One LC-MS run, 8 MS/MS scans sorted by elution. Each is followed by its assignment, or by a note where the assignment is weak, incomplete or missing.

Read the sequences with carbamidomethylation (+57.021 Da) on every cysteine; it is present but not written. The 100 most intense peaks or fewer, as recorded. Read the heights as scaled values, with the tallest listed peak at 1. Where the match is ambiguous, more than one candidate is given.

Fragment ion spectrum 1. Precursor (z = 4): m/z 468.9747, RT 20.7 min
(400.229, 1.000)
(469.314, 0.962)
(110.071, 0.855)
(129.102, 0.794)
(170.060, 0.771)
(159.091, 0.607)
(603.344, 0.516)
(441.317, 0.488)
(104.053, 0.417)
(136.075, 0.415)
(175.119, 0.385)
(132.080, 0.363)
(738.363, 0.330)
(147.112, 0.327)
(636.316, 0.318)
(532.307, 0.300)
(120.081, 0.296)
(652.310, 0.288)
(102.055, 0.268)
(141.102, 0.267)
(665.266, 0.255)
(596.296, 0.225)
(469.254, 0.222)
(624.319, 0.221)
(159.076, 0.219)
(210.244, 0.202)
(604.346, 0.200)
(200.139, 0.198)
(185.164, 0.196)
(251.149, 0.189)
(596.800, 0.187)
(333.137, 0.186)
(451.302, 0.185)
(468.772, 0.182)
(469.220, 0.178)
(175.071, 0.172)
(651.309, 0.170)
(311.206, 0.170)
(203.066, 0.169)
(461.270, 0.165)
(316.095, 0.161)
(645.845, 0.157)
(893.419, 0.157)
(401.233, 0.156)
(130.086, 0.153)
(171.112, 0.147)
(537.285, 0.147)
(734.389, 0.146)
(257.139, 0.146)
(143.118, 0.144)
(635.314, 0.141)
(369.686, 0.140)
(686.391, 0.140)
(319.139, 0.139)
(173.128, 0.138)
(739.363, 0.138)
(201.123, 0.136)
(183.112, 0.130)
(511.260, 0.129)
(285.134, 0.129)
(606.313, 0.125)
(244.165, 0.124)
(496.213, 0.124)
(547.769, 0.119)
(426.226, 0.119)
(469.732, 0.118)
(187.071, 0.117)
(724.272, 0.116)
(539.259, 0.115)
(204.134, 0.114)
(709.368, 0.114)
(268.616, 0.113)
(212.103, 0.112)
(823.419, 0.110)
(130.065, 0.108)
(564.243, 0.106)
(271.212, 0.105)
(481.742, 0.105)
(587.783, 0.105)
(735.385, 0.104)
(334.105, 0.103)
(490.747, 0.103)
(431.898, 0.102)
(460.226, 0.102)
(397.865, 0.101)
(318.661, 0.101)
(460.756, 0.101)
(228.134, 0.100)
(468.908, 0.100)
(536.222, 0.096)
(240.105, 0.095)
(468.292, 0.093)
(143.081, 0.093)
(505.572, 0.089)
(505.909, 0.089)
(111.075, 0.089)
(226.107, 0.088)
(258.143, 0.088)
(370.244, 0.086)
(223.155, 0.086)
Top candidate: WATHGEPNELNSHPQR (prob. 99%)
Mods: none | Intensity explained: 29% | Stretches of unproven order: W1-A2, H4-E6, P14-Q15
Fragment assignments: 102.055 (imm(E)), 110.071 (imm(H)), 111.075 (imm(H) iso1), 159.091 (imm(W)), 175.119 (y1+), 369.686 (y6++), 397.865 (y10+++), 400.229 (y3+), 401.233 (y3+ iso1), 426.226 (y7++), 481.742 (y8-H2O++), 490.747 (y8++), 505.572 (y13+++), 505.909 (y13+++ iso1), 537.285 (y4+), 539.259 (y14+++), 547.769 (y9++), 587.783 (y10-NH3++), 596.296 (y10++), 596.800 (y10++ iso1), 606.313 (y5-H2O+), 624.319 (y5+), 652.310 (y11-NH3++), 738.363 (y6+), 739.363 (y6+ iso1)

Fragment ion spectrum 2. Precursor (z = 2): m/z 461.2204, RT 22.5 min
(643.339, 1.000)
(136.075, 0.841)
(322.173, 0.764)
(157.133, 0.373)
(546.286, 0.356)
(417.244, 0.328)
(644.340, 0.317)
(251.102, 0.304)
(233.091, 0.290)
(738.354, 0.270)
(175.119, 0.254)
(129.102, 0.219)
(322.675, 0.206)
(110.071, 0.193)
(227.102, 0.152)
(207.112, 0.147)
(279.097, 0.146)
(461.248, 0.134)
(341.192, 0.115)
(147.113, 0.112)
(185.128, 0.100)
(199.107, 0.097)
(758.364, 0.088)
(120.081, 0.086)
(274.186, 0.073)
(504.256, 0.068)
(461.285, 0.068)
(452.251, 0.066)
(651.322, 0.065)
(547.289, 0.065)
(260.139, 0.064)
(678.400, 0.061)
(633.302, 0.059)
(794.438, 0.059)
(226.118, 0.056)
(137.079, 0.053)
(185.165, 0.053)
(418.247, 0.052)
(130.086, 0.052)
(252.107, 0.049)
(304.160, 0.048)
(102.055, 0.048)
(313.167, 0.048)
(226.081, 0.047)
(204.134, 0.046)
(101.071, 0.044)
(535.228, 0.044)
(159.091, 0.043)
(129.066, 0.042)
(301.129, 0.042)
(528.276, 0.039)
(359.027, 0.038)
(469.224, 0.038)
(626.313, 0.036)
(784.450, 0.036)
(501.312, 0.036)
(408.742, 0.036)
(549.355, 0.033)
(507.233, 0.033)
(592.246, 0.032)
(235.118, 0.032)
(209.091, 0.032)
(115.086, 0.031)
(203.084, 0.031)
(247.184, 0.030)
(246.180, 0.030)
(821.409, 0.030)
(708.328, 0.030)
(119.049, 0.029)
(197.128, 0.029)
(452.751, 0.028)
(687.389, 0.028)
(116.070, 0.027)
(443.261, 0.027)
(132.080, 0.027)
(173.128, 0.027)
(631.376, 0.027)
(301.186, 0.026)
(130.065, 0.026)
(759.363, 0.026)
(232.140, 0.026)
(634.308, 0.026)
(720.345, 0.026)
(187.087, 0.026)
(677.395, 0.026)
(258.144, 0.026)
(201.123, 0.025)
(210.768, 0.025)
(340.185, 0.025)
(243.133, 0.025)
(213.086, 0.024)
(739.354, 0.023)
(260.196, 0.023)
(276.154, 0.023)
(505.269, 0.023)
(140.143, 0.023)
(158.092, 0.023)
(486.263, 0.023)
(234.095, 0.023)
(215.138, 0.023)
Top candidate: YDPELER (prob. 99%)
Mods: none | Intensity explained: 57% | Stretches of unproven order: none
Fragment assignments: 102.055 (imm(E)), 136.075 (imm(Y)), 137.079 (imm(Y) iso1), 158.092 (y1-NH3+), 175.119 (y1+), 199.107 (internal-PE-CO), 209.091 (internal-PE-H2O), 213.086 (internal-DP), 215.138 (internal-EL-CO), 227.102 (internal-PE), 243.133 (internal-EL), 251.102 (a2+), 252.107 (a2+ iso1), 279.097 (b2+), 304.160 (y2+), 313.167 (y5-H2O++), 322.173 (y5++), 322.675 (y5++ iso1), 340.185 (internal-PEL), 417.244 (y3+), 418.247 (y3+ iso1), 469.224 (internal-PELE), 528.276 (y4-H2O+), 546.286 (y4+), 547.289 (y4+ iso1), 626.313 (y5-NH3+), 643.339 (y5+), 644.340 (y5+ iso1), 758.364 (y6+), 759.363 (y6+ iso1)

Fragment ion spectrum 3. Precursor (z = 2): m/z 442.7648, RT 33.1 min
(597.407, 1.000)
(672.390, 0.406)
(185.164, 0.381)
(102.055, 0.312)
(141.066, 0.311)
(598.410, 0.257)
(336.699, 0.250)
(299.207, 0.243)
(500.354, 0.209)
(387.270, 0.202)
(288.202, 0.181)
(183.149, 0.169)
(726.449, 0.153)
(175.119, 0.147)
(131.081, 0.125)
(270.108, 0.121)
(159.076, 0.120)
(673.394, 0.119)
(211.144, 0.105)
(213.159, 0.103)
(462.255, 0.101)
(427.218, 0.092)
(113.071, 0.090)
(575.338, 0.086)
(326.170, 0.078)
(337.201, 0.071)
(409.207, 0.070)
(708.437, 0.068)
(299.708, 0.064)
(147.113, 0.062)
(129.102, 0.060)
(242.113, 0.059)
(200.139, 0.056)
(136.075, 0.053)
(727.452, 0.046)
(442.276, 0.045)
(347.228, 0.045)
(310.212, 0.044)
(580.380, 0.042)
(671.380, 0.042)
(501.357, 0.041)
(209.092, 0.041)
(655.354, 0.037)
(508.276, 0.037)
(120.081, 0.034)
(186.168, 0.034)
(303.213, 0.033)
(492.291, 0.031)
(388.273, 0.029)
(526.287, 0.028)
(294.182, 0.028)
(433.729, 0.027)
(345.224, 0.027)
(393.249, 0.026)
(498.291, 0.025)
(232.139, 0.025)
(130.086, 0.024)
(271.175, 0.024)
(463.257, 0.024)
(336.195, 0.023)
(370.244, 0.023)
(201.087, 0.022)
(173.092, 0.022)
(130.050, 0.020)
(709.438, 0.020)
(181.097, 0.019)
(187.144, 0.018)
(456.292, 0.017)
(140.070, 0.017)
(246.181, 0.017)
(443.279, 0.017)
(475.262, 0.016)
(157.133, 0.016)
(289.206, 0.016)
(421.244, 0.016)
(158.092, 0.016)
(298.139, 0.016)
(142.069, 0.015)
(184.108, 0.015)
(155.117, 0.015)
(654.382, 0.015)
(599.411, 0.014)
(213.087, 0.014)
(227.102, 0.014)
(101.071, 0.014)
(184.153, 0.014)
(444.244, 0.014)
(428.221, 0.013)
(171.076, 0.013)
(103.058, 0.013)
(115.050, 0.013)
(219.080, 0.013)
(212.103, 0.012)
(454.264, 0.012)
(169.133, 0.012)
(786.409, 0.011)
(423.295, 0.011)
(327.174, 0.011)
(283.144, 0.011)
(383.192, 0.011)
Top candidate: GTEPLVLR (prob. 99%)
Mods: none | Intensity explained: 64% | Stretches of unproven order: G1-T2
Fragment assignments: 102.055 (imm(E)), 103.058 (imm(E) iso1), 131.081 (a2+), 141.066 (b2-H2O+), 142.069 (b2-H2O+ iso1), 158.092 (y1-NH3+), 159.076 (b2+), 175.119 (y1+), 183.149 (internal-PL-CO), 184.153 (internal-PL-CO iso1), 185.164 (internal-LV-CO), 186.168 (internal-LV-CO iso1), 209.092 (internal-EP-H2O), 211.144 (internal-PL), 213.159 (internal-LV), 227.102 (internal-EP), 270.108 (b3-H2O+), 271.175 (y2-NH3+), 288.202 (y2+), 289.206 (y2+ iso1), 299.207 (y5++), 299.708 (y5++ iso1), 310.212 (internal-PLV), 370.244 (y3-NH3+), 387.270 (y3+), 388.273 (y3+ iso1), 423.295 (internal-PLVL), 500.354 (y4+), 501.357 (y4+ iso1), 580.380 (y5-NH3+), 597.407 (y5+), 598.410 (y5+ iso1), 599.411 (y5+ iso2), 708.437 (y6-H2O+), 709.438 (y6-H2O+ iso1), 726.449 (y6+), 727.452 (y6+ iso1)

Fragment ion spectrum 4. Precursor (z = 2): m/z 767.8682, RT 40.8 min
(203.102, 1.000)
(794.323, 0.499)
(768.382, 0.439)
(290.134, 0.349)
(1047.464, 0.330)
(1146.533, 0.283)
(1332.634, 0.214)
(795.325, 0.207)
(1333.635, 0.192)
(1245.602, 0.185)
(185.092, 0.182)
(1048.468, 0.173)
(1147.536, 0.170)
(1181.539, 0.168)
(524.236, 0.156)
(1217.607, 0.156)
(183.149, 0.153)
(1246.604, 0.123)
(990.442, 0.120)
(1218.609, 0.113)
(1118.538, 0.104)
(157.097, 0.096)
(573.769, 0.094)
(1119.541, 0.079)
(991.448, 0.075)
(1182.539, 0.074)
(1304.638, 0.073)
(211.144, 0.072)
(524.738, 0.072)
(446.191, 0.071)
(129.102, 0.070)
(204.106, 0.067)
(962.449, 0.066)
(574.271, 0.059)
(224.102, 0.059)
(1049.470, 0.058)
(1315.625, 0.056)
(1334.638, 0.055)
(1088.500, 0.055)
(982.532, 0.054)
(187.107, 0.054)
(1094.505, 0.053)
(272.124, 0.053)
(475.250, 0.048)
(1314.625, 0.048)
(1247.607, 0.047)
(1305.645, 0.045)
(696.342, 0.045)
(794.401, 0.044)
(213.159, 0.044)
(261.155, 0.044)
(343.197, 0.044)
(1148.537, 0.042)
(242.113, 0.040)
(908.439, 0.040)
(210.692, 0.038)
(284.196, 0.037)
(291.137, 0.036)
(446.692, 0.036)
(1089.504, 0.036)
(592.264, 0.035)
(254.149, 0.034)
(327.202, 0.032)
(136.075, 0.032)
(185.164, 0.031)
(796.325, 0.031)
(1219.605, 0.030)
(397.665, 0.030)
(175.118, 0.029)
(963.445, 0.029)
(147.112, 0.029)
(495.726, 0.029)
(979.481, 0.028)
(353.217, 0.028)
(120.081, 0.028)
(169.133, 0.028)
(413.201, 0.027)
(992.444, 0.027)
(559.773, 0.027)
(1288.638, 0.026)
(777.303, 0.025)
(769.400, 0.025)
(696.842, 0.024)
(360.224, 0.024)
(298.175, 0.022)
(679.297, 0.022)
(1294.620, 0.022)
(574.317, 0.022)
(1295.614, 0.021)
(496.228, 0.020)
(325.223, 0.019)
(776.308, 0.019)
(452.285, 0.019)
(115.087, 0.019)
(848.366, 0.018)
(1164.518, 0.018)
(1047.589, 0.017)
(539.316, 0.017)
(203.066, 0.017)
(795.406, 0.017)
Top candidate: TTSRGDFIFYGDR (prob. 35%); TTSGRDFIFYGDR (prob. 5%)
The peaks leave doubt about the order of one residue pair.
Fragment assignments (first sequence): 120.081 (imm(F)), 136.075 (imm(Y)), 175.118 (y1+), 185.092 (b2-H2O+), 203.102 (b2+), 204.106 (b2+ iso1), 272.124 (b3-H2O+), 290.134 (b3+), 291.137 (b3+ iso1), 1245.602 (b11+), 1246.604 (b11+ iso1), 1247.607 (b11+ iso2), 1314.625 (y11-H2O+), 1315.625 (y11-NH3+), 1332.634 (y11+), 1333.635 (y11+ iso1), 1334.638 (y11+ iso2)

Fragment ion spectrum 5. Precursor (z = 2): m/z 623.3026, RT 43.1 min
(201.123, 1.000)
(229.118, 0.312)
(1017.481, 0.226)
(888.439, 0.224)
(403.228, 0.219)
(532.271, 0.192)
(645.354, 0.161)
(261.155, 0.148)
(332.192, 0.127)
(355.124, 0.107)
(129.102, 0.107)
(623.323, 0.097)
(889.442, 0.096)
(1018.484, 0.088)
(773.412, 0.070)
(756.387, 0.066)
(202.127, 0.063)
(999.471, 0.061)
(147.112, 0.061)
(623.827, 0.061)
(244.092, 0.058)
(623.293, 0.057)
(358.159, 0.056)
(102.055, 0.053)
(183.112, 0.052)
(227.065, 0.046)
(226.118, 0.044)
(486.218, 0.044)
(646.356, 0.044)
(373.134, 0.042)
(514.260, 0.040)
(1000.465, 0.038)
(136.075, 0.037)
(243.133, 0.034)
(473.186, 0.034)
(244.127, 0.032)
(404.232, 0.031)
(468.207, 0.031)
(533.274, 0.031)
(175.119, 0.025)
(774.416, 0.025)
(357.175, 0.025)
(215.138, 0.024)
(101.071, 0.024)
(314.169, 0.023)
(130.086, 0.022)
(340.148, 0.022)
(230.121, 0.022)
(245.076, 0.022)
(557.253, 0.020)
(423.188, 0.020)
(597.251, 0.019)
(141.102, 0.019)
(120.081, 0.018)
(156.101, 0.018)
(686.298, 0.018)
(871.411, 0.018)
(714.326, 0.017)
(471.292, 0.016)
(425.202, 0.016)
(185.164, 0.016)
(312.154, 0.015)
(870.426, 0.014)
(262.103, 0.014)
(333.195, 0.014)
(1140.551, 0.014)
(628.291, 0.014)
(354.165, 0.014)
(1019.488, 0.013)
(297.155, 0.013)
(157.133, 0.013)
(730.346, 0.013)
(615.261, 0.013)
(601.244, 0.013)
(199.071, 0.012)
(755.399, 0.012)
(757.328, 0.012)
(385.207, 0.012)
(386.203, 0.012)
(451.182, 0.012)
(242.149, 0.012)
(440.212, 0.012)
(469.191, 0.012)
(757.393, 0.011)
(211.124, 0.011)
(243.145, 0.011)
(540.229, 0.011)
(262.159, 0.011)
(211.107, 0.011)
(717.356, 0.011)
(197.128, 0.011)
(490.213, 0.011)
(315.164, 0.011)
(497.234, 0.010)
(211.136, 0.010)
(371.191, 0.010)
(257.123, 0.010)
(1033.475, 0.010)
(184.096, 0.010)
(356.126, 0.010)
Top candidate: DLEDQLEAANK (prob. 99%)
Mods: none | Intensity explained: 83% | Stretches of unproven order: D1-L2
Fragment assignments: 101.071 (imm(Q)), 102.055 (imm(E)), 129.102 (y1-H2O+), 130.086 (y1-NH3+), 147.112 (y1+), 201.123 (a2+), 202.127 (a2+ iso1), 211.107 (b2-H2O+), 215.138 (internal-LE-CO), 227.065 (internal-ED-H2O), 229.118 (b2+), 230.121 (b2+ iso1), 242.149 (internal-QL), 243.133 (internal-LE), 243.145 (y2-H2O+), 244.092 (internal-DQ), 244.127 (y2-NH3+), 245.076 (internal-ED), 257.123 (internal-AAN), 261.155 (y2+), 262.159 (y2+ iso1), 314.169 (internal-LEA), 315.164 (y3-NH3+), 332.192 (y3+), 333.195 (y3+ iso1), 340.148 (b3-H2O+), 355.124 (internal-EDQ-H2O), 356.126 (internal-EDQ-H2O iso1), 357.175 (internal-DQL), 358.159 (b3+), 371.191 (internal-QLE), 373.134 (internal-EDQ), 385.207 (internal-LEAA), 386.203 (y4-NH3+), 403.228 (y4+), 404.232 (y4+ iso1), 473.186 (b4+), 486.218 (internal-LEDQ), 514.260 (y5-H2O+), 532.271 (y5+), 533.274 (y5+ iso1), 601.244 (b5+), 645.354 (y6+), 646.356 (y6+ iso1), 714.326 (b6+), 755.399 (y7-H2O+), 756.387 (y7-NH3+), 757.393 (y7-NH3+ iso1), 773.412 (y7+), 774.416 (y7+ iso1), 870.426 (y8-H2O+), 871.411 (y8-NH3+), 888.439 (y8+), 889.442 (y8+ iso1), 999.471 (y9-H2O+), 1017.481 (y9+), 1018.484 (y9+ iso1), 1019.488 (y9+ iso2)

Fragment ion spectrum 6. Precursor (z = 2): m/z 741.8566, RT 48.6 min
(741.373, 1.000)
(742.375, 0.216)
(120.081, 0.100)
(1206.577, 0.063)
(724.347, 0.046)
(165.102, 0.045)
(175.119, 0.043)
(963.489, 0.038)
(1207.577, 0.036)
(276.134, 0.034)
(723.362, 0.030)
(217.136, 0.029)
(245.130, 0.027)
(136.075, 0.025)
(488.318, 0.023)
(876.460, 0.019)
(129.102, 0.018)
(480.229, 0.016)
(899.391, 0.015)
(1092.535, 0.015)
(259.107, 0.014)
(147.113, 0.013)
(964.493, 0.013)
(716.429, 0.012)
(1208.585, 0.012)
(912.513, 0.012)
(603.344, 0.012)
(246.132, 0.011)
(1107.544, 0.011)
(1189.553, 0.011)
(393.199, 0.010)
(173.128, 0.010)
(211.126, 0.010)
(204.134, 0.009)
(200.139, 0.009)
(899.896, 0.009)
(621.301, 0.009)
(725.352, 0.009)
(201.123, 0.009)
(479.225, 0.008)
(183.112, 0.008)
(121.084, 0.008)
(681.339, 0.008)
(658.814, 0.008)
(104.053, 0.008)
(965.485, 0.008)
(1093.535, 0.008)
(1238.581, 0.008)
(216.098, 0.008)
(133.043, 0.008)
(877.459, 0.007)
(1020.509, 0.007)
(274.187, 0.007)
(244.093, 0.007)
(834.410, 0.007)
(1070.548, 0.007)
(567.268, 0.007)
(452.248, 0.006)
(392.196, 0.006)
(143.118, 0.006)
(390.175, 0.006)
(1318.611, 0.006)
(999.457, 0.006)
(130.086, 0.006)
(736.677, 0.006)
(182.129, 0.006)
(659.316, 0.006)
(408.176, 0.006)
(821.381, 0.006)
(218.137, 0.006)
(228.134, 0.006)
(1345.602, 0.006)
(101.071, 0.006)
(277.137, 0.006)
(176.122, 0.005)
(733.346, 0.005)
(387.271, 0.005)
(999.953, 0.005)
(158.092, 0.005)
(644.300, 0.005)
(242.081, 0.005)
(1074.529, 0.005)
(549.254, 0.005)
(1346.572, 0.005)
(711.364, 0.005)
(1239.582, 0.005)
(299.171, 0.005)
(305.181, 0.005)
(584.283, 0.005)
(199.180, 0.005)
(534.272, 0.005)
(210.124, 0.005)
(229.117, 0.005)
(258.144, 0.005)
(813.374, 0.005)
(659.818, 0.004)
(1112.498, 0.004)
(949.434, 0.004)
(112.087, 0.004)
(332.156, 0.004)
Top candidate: MLMSSVNVSNCIK (prob. 90%)
Mods: only the fixed ones | Intensity explained: 8% | Stretches of unproven order: M1-L2, S5-V6, N7-V8, N10-I12
Fragment assignments: 104.053 (imm(M)), 129.102 (y1-H2O+), 130.086 (y1-NH3+), 133.043 (imm(C(cam))), 147.113 (y1+), 217.136 (a2+), 245.130 (b2+), 246.132 (b2+ iso1), 534.272 (y4+), 621.301 (y5+), 733.346 (prec-NH3++), 834.410 (y7+), 949.434 (b9+), 1020.509 (y9+), 1107.544 (y10+), 1238.581 (y11+), 1239.582 (y11+ iso1)
Another precursor seems to contribute: FQNESCLDTLVR [z=2] - 175.119 (y1+), 274.187 (y2+), 276.134 (b2+), 387.271 (y3+), 390.175 (b3+), 488.318 (y4+), 603.344 (y5+), 716.429 (y6+), 876.460 (y7+), 963.489 (y8+), 1092.535 (y9+), 1206.577 (y10+)

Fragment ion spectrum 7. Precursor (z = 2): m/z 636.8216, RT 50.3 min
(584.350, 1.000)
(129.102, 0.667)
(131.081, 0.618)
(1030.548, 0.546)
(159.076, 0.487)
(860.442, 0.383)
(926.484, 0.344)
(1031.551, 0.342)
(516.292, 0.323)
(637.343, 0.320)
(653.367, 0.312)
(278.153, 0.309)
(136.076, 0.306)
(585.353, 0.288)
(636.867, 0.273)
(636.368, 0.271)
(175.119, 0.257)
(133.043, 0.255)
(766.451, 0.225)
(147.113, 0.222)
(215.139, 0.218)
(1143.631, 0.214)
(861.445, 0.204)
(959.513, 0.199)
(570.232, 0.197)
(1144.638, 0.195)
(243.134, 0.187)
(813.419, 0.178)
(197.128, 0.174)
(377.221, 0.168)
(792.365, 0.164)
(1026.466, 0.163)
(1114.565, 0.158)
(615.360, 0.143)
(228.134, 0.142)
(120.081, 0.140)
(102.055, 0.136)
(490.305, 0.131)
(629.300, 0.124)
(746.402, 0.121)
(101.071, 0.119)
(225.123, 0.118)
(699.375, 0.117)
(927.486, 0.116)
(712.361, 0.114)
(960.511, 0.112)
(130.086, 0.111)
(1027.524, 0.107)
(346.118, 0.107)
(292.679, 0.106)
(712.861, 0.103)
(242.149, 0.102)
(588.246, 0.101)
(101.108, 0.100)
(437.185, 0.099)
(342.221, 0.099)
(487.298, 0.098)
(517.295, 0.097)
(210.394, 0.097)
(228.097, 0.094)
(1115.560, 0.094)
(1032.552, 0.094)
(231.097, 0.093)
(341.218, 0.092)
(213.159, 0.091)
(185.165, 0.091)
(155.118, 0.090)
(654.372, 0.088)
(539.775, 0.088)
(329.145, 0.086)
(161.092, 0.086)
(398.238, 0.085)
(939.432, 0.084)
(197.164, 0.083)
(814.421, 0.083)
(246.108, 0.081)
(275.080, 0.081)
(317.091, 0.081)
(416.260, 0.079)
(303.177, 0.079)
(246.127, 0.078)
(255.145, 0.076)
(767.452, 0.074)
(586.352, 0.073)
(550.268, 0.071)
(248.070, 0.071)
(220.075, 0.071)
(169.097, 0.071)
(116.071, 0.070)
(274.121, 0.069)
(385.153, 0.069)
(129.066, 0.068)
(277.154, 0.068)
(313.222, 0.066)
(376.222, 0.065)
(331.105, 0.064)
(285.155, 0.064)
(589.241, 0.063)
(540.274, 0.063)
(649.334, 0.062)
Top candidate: SASTCIYLVMK (prob. 99%)
Mods: only the fixed ones | Intensity explained: 33% | Stretches of unproven order: S1-A2
Fragment assignments: 101.108 (imm(K)), 129.102 (y1-H2O+), 130.086 (y1-NH3+), 131.081 (a2+), 133.043 (imm(C(cam))), 136.076 (imm(Y)), 147.113 (y1+), 159.076 (b2+), 228.097 (b3-H2O+), 246.108 (b3+), 278.153 (y2+), 329.145 (b4-H2O+), 376.222 (internal-YLV), 377.221 (y3+), 437.185 (internal-CIY), 490.305 (y4+), 550.268 (internal-CIYL), 653.367 (y5+), 654.372 (y5+ iso1), 766.451 (y6+), 767.452 (y6+ iso1), 926.484 (y7+), 927.486 (y7+ iso1), 1027.524 (y8+), 1114.565 (y9+), 1115.560 (y9+ iso1)
Another precursor seems to contribute: KLAVNMVPFPR [z=2] - 175.119 (y1+), 313.222 (b3+), 516.292 (y4+), 615.360 (y5+), 746.402 (y6+), 860.442 (y7+), 959.513 (y8+), 1030.548 (y9+), 1143.631 (y10+)

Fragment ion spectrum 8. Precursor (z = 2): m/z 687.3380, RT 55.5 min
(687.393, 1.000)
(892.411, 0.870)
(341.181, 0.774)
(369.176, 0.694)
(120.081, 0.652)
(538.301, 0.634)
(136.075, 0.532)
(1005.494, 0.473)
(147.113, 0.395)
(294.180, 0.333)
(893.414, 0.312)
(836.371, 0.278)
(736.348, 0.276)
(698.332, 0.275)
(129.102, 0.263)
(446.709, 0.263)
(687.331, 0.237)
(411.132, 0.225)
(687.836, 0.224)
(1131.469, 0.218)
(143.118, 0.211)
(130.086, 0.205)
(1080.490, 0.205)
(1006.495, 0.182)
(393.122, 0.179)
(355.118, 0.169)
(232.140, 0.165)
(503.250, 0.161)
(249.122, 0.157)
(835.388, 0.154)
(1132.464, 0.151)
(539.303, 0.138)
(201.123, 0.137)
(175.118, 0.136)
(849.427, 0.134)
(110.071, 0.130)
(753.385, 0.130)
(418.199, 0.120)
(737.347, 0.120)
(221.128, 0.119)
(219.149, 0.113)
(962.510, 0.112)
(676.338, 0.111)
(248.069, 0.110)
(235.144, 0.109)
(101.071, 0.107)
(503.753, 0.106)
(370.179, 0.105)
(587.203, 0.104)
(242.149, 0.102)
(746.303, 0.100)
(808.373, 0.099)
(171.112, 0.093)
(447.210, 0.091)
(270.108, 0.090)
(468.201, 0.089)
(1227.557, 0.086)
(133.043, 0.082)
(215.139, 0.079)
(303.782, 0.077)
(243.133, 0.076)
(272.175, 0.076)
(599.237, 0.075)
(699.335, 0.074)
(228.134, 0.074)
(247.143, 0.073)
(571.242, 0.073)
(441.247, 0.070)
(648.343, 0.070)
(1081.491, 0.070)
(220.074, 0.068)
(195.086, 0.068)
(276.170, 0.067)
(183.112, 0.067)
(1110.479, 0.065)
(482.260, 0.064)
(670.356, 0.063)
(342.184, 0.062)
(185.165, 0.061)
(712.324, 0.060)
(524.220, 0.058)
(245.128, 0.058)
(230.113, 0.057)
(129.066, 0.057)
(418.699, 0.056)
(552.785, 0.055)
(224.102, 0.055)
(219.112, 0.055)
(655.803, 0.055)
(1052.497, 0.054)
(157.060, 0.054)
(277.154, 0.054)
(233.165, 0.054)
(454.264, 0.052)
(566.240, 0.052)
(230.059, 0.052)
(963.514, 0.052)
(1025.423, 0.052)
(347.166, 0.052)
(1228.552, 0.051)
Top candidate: [Gln->pyro-Glu]-QSAVIGHCPFFK (prob. 99%)
Mods: cyclisation to pyroglutamate on the N-terminus | Intensity explained: 63% | Stretches of unproven order: Q1-A3
Fragment assignments: 101.071 (imm(Q)), 110.071 (imm(H)), 120.081 (imm(F)), 129.102 (y1-H2O+), 130.086 (y1-NH3+), 133.043 (imm(C(cam))), 143.118 (internal-AV-CO), 147.113 (y1+), 171.112 (internal-AV), 195.086 (internal-GH), 245.128 (internal-PF), 270.108 (b3+), 276.170 (y2-H2O+), 277.154 (y2-NH3+), 294.180 (y2+), 341.181 (a4+), 342.184 (a4+ iso1), 355.118 (internal-GHC), 369.176 (b4+), 370.179 (b4+ iso1), 418.199 (y6++), 418.699 (y6++ iso1), 441.247 (y3+), 446.709 (y7++), 447.210 (y7++ iso1), 454.264 (a5+), 468.201 (internal-IGHC), 482.260 (b5+), 503.250 (y8++), 503.753 (y8++ iso1), 538.301 (y4+), 539.303 (y4+ iso1), 552.785 (y9++), 648.343 (a7+), 676.338 (b7+), 687.331 (prec++), 687.836 (prec++ iso1), 698.332 (y5+), 699.335 (y5+ iso1), 808.373 (a8+), 835.388 (y6+), 836.371 (b8+), 892.411 (y7+), 893.414 (y7+ iso1), 1005.494 (y8+), 1006.495 (y8+ iso1), 1052.497 (a10+), 1080.490 (b10+), 1081.491 (b10+ iso1), 1227.557 (b11+), 1228.552 (b11+ iso1)

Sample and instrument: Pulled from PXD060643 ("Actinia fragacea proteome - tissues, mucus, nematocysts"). organism=Actinia fragacea. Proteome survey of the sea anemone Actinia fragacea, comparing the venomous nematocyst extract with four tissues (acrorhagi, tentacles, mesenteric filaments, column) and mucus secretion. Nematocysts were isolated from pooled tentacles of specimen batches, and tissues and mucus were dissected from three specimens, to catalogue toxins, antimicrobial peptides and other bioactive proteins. Experimental condition: material: nematocysts; extract: SDT buffer protein extract, trypsin digest. For digestion, trypsin was used. The experiment used Q Exactive HF as its mass spectrometer.